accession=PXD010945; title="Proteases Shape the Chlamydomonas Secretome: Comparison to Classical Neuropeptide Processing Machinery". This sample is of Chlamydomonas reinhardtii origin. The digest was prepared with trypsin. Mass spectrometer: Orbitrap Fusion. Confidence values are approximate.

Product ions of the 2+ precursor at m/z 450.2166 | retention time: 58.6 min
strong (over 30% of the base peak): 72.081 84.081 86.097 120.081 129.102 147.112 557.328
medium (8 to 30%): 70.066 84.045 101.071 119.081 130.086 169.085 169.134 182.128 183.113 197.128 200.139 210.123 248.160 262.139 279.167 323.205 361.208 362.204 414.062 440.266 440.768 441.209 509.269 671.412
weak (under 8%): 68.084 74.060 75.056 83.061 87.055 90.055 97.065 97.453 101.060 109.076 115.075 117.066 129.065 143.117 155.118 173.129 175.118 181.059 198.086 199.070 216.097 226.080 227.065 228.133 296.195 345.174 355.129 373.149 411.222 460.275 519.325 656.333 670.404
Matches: {"QDFFNTK": "99%"}
Theoretical neutral mass: 898.4185 Da
Mass error: +0.2 ppm
Share of listed intensity explained: 40%
Bond coverage: 5 of 6
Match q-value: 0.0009
Observed mass: 898.419 Da
Order taken from the database: Q1-D2
Matched peaks: Imm-T 74.060, Imm-Q-NH3 84.045, Imm-K-NH3 84.081, Imm-N 87.055, a_1 101.071, Imm-F 120.081, y_1-H2O 129.102, y_1-NH3 130.086, y_1 147.112, a_2 216.097, b_2-H2O 226.080, b_2-NH3 227.065, y_2 248.160, y_3-NH3 345.174, y_3 362.204, b_3-H2O 373.149, parent-H2O++ 441.209, y_4 509.269, y_5 656.333